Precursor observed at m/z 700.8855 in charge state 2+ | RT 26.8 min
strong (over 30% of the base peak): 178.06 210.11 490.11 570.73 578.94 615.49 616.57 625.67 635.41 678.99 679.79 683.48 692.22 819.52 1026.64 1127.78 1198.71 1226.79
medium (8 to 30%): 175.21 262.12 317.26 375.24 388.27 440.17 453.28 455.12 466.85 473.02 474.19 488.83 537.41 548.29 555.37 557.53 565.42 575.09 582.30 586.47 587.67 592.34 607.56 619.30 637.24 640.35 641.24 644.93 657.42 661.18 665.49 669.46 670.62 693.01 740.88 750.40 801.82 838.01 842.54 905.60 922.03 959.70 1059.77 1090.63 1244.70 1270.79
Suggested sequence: IGGPTRPAFETVR (0.99)
Mods: none; Explained intensity: 24%; Observed mass: 1399.756 Da
Ion assignments:
175.21: y1
210.11: b3-H2O
375.24: y3
565.42: b6-NH3
582.30: b6
587.67: y10²⁺
692.22: precursor-H2O²⁺
750.40: b8
819.52: y7
1026.64: b10
1127.78: b11
1226.79: b12
1270.79: y12-NH3

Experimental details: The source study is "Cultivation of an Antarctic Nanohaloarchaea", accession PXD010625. Digestion of the proteins employed trypsin. MS instrument: Orbitrap Fusion Lumos. Low-resolution MS/MS; allow 0.5 m/z on fragment masses.